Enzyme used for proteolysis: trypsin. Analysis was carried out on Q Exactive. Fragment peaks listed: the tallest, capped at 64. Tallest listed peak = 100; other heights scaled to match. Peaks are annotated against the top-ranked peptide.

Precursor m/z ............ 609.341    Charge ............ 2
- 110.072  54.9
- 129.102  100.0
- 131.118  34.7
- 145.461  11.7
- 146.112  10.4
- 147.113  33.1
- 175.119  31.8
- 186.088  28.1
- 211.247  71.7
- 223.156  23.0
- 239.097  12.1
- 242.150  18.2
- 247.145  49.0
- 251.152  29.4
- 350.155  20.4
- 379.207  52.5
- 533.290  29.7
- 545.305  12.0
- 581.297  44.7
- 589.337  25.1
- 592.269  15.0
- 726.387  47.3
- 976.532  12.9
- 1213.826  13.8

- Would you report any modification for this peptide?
  Modifications to report: none.

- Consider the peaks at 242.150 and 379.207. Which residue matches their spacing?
  The step is 137.057; histidine (H) has residue mass 137.059 and matches it.

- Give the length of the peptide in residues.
  Peptide length = 10 residues.

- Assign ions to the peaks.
  147.113 y1; 589.337 y5; 726.387 y6; 976.532 y8; 242.150 b2; 379.207 b3; 129.102 y1-H2O; 110.072 imm(H)

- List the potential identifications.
  LQHIHSINQK (prob. 99%)